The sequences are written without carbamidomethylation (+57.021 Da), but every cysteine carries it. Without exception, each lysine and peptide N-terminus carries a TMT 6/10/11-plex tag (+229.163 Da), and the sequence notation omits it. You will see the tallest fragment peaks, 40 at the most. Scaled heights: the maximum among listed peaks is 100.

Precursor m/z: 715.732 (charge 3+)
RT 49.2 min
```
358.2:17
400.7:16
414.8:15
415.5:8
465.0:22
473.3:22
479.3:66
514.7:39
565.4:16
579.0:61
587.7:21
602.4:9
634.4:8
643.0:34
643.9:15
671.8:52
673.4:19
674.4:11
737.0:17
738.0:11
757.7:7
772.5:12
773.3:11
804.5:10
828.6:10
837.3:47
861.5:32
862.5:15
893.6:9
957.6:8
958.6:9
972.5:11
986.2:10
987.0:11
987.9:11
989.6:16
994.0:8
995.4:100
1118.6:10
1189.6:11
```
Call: KQLQAEQGMAELQGR 99%
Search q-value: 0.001
Source protein: Dynein light chain (PECAL_1P30270, A0A8J2S909)
Position in protein: 154-168
Measured neutral mass: 2144.174 Da
Stretches of unproven order: K1-Q2
Explained peaks:
```
358.2:17 (b2^2)
400.7:16 (?)
414.8:15 (b3^2)
415.5:8 (?)
465.0:22 (?)
473.3:22 (y4)
479.3:66 (b4^2)
514.7:39 (b5^2)
565.4:16 (?)
579.0:61 (b6^2)
587.7:21 (?)
602.4:9 (y5)
634.4:8 (?)
643.0:34 (b7^2)
643.9:15 (?)
671.8:52 (b8^2)
673.4:19 (y6)
674.4:11 (y6+i)
737.0:17 (b9^2)
738.0:11 (?)
757.7:7 (?)
772.5:12 (b10^2)
773.3:11 (?)
804.5:10 (y7)
828.6:10 (b3)
837.3:47 (b11^2)
861.5:32 (y8)
862.5:15 (y8+i)
893.6:9 (b12^2)
957.6:8 (b13^2)
958.6:9 (?)
972.5:11 (y9-NH3)
986.2:10 (b14^2)
987.0:11 (?)
987.9:11 (?)
989.6:16 (y9)
994.0:8 (?)
995.4:100 (?)
1118.6:10 (y10)
1189.6:11 (y11)
```

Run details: Taxon: Pelagomonas calceolata. Sample conditions: strain: CCMP1756; material: cells; medium: Aquil synthetic seawater; mixed conditions: iron replete, deplete and resupply at high and low light, day and night, plus pooled reference; fraction: 10. Enzyme: trypsin. Instrument: LTQ Orbitrap Velos (fragmentation by CID). Expect fragment mass errors of up to 0.5 m/z.